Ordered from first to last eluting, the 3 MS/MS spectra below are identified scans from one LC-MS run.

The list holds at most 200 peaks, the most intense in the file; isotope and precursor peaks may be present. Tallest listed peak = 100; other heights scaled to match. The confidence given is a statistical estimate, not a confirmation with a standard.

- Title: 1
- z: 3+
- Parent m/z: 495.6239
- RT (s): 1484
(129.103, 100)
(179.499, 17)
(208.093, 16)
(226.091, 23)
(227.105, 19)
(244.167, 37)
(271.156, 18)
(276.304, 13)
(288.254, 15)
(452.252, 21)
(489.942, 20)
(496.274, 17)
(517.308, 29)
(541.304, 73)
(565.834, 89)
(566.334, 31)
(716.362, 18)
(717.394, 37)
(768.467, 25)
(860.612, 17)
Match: KPEPPPAKVPEAPK
Est. probability: 0.90
Fragment ions:
y1-H2O: 129.103
y11++: 565.834
y5: 541.304
b7: 717.394
y2: 244.167
y11++ isotope: 566.334
y10++: 517.308
y7: 768.467
b4: 452.252
p-NH3+++: 489.942
int(PE): 227.105
y5++: 271.156

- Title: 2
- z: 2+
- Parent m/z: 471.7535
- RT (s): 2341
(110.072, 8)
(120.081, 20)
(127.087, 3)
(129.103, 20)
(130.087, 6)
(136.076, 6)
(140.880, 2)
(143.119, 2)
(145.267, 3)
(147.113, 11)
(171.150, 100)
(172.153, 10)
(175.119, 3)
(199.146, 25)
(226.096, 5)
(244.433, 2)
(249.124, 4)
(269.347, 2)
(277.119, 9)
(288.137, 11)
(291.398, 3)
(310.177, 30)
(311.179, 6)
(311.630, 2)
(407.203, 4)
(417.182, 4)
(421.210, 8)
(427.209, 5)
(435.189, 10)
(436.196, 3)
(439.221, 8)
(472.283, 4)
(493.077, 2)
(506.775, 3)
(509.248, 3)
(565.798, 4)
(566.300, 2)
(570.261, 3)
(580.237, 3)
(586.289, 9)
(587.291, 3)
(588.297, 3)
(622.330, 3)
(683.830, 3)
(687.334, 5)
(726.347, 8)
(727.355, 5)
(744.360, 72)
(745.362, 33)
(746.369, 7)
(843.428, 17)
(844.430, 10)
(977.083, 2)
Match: VVGTFEYK
Est. probability: 0.99
Fragment ions:
a2: 171.150
y6: 744.360
y6 isotope: 745.362
y2: 310.177
b2: 199.146
imm F: 120.081
y1-H2O: 129.103
y7: 843.428
y1: 147.113
int(GTFE): 435.189
y7 isotope: 844.430
a2 isotope: 172.153
int(FE): 277.119
y4: 586.289
y6-H2O: 726.347
y3-H2O: 421.210
y3: 439.221
y6 2nd isotope: 746.369
imm Y: 136.076
y2 isotope: 311.179
y1-NH3: 130.087
y5: 687.334
y6-H2O isotope: 727.355
int(TF): 249.124
int(GTFE) isotope: 436.196
y4 isotope: 587.291

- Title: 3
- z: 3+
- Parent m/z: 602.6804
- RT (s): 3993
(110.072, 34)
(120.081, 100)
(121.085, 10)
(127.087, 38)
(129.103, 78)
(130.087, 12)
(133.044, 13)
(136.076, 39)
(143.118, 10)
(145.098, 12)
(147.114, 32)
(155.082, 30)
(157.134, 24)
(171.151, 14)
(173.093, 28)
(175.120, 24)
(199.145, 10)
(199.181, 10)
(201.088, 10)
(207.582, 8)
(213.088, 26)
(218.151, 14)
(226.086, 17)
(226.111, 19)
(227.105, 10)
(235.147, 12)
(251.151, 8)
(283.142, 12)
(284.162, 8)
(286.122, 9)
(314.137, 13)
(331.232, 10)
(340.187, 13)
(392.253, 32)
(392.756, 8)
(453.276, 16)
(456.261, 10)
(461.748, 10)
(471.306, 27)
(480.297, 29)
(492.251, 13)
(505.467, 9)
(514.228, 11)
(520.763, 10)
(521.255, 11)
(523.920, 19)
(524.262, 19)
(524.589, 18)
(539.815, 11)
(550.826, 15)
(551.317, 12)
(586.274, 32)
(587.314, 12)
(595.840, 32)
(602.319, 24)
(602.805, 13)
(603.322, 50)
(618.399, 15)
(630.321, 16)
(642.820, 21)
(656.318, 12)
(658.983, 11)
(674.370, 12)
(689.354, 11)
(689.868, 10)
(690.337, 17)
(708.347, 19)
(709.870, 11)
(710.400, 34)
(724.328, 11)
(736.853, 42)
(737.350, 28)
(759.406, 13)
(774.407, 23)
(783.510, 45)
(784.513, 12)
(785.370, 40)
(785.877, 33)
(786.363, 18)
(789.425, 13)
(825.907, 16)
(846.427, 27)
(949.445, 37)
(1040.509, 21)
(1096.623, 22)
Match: KTIHVMPDTPEILLAK
Est. probability: 0.90
Fragment ions:
y1-H2O: 129.103
y7: 783.510
b6: 710.400
imm H: 110.072
y1: 147.114
y7++: 392.253
b4: 480.297
y10: 1096.623
y2: 218.151
y1-NH3: 130.087
y7 isotope: 784.513
y10-H2O++: 539.815
y3: 331.232
b8++: 461.748
y7++ isotope: 392.756

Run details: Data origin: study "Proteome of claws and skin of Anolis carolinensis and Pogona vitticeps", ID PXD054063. The study covers Anolis carolinensis and Pogona vitticeps. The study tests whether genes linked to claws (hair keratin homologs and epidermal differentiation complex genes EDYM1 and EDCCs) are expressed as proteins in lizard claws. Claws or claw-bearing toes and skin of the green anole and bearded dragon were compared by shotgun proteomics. Conditions of this sample: material: back skin. The protease here was trypsin. Instrument: Orbitrap Exploris 480 (fragmentation by HCD).